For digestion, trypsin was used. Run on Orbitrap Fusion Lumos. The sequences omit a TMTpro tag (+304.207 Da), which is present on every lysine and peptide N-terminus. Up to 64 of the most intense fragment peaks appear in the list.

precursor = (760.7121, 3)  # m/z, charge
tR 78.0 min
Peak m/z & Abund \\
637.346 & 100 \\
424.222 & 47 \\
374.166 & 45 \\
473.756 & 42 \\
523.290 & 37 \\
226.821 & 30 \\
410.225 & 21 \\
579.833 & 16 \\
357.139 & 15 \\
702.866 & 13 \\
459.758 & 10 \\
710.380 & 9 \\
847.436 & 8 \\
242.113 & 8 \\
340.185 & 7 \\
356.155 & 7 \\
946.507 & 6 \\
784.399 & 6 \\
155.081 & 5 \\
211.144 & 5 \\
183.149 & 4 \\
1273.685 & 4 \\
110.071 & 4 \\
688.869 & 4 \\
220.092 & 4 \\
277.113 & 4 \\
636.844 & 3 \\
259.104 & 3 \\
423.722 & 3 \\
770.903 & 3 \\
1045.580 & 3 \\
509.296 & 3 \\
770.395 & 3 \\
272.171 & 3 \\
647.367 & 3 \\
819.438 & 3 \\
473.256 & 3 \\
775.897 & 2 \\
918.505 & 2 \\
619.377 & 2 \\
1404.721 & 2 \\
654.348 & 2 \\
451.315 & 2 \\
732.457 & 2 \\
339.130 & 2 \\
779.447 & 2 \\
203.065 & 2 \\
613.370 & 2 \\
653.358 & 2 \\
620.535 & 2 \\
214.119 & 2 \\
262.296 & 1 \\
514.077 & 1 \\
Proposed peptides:
  GQYGHVVIDMYPLEPGSN (0.99)
Molecular formula: C96[13C]7H155N23[15N]2O31S
Intensity explained: 79%
Cleavages seen: 12 of 17
Observed mass: 2279.114 Da
Specificity: one end was not made by the enzyme
Order not shown by the fragments: G1-Y3, P12-E14, S17-N18
Labelled peaks:
110.071 Imm-H
155.081 internal PG
183.149 internal PL-CO
203.065 y2-NH3
211.144 internal PL
220.092 y2
242.113 internal PGS
259.104 y3-H2O
277.113 y3
340.185 internal PLE
356.155 y4-H2O
357.139 y4-NH3
374.166 y4
424.222 b5²⁺
473.756 b6²⁺
523.290 b7²⁺
579.833 b8²⁺
637.346 b9²⁺
653.358 b3
702.866 b10²⁺
710.380 b4
784.399 b11²⁺
819.438 a5
847.436 b5
918.505 a6
946.507 b6
1045.580 b7
1273.685 b9
1404.721 b10